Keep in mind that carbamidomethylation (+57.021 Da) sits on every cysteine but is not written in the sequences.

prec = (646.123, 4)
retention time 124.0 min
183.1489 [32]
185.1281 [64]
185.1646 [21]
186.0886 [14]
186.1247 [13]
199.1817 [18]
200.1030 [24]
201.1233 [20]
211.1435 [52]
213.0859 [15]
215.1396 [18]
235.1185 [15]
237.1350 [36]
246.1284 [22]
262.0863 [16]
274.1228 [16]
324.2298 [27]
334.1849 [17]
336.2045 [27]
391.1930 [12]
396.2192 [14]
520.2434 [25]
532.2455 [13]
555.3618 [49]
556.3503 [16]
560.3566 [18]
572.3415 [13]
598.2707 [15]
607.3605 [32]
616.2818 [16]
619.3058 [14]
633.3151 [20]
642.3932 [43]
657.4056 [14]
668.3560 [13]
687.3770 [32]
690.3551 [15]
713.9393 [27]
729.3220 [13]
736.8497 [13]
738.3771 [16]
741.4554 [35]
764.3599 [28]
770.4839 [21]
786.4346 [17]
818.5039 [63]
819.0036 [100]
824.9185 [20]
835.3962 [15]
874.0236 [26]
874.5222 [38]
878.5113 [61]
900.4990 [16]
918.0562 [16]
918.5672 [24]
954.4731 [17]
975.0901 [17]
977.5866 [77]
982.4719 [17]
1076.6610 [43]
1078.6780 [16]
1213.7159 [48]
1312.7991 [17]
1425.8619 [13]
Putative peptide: LASTTCLAQPLIVHVVHVSPILGR
Probability: 0.99
Modified residues: only the fixed ones
Molecular formula: C116H197N33O31S
Explained intensity: 49%
From protein: Universal stress protein, UspA family (uspA6, Q1LMK6)
Neutral mass: 2580.463 Da
Peptide ends: one end was not made by the enzyme
Stretches of unproven order: L1-A2, S3-L7, A8-Q9, P10-L11, P20-R24
Matched peaks:
y5 555.3618
y6 642.3932
y7 741.4554
y8 878.5113
y9 977.5866
y10 1076.6610
y11 1213.7159
y11²⁺ 607.3605
y12 1312.7991
y13 1425.8619
y15²⁺ 818.5039
y17²⁺ 918.0562
b2 185.1281
y16-NH3²⁺ 874.0236
b6-H2O 616.2818
internal PLI 324.2298
internal VHV 336.2045
internal PLIVH 560.3566
y15²⁺+i 819.0036
y16-NH3²⁺+i 874.5222

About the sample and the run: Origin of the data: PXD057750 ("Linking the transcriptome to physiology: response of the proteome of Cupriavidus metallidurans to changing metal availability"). Material from Cupriavidus metallidurans CH34 was analysed. Experimental condition: medium: Tris-buffered mineral salt medium with sodium gluconate. Protease: trypsin. Note that the data were acquired on Orbitrap Exploris 480 with HCD fragmentation.